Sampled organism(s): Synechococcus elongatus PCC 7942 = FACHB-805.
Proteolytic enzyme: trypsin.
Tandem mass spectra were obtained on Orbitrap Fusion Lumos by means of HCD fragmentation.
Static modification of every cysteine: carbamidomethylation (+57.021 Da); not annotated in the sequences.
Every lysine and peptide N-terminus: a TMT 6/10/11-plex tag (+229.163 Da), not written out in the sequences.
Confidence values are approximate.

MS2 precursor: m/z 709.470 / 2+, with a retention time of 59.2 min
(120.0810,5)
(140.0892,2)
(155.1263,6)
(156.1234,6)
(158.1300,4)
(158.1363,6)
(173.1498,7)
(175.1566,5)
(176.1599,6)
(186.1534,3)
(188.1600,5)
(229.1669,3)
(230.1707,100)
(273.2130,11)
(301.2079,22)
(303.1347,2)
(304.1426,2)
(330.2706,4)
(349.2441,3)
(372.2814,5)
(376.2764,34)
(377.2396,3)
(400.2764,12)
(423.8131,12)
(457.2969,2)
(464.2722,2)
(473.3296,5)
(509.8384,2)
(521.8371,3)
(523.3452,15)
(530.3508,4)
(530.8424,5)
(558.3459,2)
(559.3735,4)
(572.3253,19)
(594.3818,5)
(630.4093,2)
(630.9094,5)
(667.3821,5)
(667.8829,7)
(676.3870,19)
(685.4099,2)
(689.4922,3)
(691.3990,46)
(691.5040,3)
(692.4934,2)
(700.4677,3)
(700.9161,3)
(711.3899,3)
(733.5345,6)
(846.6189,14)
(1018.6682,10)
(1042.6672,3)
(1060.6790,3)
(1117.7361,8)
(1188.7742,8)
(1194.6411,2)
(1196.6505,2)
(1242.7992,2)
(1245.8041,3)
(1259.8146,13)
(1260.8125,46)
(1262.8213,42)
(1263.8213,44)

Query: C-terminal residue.
K, that is, lysine.

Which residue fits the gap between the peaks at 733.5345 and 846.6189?
The difference is 113.0844, which corresponds to leucine or isoleucine (L/I), residue mass 113.0841.

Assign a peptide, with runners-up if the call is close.
AVGDIKK, 0.99

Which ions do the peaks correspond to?
230.1707 tag ion | 376.2764 y1 | 301.2079 b1 | 572.3253 b4 | 846.6189 y3 | 400.2764 b2 | 273.2130 a1 | 1018.6682 y5 | 1117.7361 y6 | 733.5345 y2 | 372.2814 a2 | 559.3735 y6²⁺ | 1042.6672 b6 | 700.4677 precursor-H2O²⁺ | 521.8371 b6²⁺ | 685.4099 b5 | 457.2969 b3 | 509.8384 y5²⁺

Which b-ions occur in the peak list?
b1, b2, b3, b4, b5 and b6.

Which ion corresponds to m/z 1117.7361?
Ion y6 is the peak at m/z 1117.7361: the last 6 residues (VGDIKK), charge 1+.

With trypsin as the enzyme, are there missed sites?
Yes, 1: after K6.